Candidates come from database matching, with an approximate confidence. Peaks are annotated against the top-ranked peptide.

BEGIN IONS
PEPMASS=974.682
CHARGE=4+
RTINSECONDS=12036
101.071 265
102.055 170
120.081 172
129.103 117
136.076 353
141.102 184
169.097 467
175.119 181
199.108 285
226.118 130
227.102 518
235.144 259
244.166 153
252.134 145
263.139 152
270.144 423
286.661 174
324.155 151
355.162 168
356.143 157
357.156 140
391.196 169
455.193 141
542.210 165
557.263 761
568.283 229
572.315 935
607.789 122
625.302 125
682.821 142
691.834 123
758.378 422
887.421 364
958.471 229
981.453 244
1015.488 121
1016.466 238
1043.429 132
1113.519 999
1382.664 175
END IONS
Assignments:
175.119,y1+ +R
572.315,y5+
286.661,y5++
758.378,y7+ +GE
887.421,y8+ +E
557.263,y10++ +PE
607.789,y11++ +T
1382.664,y13+ +PA
691.834,y13++
263.139,b2+ +YV
1016.466,b9+
1113.519,b10+ +P
682.821,y13-H2O++
235.144,a2+
141.102,int. PA-CO
169.097,int. PA
199.108,int. TP
227.102,int. EP
252.134,int. PAT-H2O
270.144,int. PAT
324.155,int. EPP
355.162,int. PEQ
356.143,int. PEE
455.193,int. PPEM
542.210,int. PEEGE
568.283,int. PPEMI
625.302,int. PPEMIG
101.071,imm. Q
102.055,imm. E
120.081,imm. F
136.076,imm. Y
Hits:
1) YVEPPEMIGPM[Oxidation]LPEQFS[Phospho]DEVEPATPEEGEPATQR - 0.45
2) YVEPPEM[Oxidation]IGPMLPEQFS[Phospho]DEVEPATPEEGEPATQR - 0.40
The peaks do not settle the modification site.
Species: Homo sapiens

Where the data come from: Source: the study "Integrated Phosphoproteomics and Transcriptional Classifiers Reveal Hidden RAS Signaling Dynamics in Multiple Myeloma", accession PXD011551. The sample was prepared from Homo sapiens. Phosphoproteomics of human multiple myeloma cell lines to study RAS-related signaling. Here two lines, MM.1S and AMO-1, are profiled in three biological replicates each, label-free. Sample details: health: multiple myeloma; strain: AMO-1; extract: phosphopeptide enrichment (Fe3+-IMAC). The digestion used trypsin. Instrument = Q Exactive Plus; fragmentation = HCD.